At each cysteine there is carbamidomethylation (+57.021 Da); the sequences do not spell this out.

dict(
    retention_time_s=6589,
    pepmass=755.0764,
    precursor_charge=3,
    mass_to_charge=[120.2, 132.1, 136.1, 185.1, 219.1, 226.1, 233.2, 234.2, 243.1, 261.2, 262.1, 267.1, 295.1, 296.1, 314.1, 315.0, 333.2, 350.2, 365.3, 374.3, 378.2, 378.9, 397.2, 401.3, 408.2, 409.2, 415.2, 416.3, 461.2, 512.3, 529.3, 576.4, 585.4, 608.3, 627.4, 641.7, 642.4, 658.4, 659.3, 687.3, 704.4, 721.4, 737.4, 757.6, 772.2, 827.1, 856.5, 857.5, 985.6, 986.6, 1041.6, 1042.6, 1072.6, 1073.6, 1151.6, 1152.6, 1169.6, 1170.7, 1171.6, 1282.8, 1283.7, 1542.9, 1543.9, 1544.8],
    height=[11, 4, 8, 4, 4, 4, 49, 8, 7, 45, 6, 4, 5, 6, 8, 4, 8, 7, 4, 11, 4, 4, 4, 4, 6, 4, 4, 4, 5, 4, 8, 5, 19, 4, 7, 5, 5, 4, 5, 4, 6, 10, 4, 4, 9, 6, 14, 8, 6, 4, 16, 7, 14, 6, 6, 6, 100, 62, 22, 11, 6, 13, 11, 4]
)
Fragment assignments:
- 416.3: y3
- 529.3: y4
- 658.4: y5
- 856.5: y7
- 985.6: y8
- 1072.6: y9
- 1169.6: y10
- 585.4: y10++
- 1282.8: y11
- 1542.9: y13
- 772.2: y13++
- 261.2: b2
- 408.2: b3
- 721.4: b6
- 512.3: y4-NH3
- 737.4: y6-H2O
- 1151.6: y10-H2O
- 1152.6: y10-NH3
- 243.1: b2-H2O
- 461.2: b4-H2O
- 233.2: a2
- 120.2: F immonium
- 136.1: Y immonium
- 857.5: y7 iso1
- 986.6: y8 iso1
- 1073.6: y9 iso1
- 1170.7: y10 iso1
- 1283.7: y11 iso1
- 1543.9: y13 iso1
Candidate: IFFANQPYLPSETPELLRK
Confidence in the match: confident, 99%
Molecular formula: C107H163N25O29 | Precursor error: +1.1 ppm | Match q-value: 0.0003 | Observed mass: 2262.207 Da | Order taken from the database: I1-F2, A4-Q6, P7-Y8, T13-P14, L17-K19

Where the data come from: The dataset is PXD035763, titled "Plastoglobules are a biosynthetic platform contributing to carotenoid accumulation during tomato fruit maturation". The specimen is from Solanum lycopersicum. Recorded for this sample: strain: Micro-Tom; material: fruit plastoglobules. The digest was prepared with trypsin. MS used: Orbitrap Exploris 480. Low-resolution MS/MS; allow 0.5 m/z on fragment masses.